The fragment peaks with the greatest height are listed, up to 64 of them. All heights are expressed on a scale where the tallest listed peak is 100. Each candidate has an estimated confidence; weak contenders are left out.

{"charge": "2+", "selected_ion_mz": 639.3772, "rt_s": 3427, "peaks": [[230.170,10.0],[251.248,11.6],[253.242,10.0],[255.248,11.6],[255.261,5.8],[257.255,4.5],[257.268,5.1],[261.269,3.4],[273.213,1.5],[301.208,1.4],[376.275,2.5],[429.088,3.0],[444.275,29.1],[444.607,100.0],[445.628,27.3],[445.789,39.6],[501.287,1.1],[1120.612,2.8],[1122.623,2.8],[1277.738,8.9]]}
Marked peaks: 376.275 is y1, 301.208 is b1, 501.287 is b3, 273.213 is a1, 1277.738 is p, 230.170 is whole tag
Match: [TMT6plex]-AAEGSGSIK[TMT6plex] (0.90)
PTMs: a TMT 6/10/11-plex tag on the N-terminus and a TMT 6/10/11-plex tag on K9
Theoretical neutral mass: 1276.7393 Da
Error: +0.5 ppm
Backbone bonds with an ion: 3 of 8
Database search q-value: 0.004
Observed mass: 1276.740 Da

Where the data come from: Sample origin: Cyprinodon variegatus. The enzyme used for digestion was trypsin. Which instrument? LTQ Orbitrap Elite.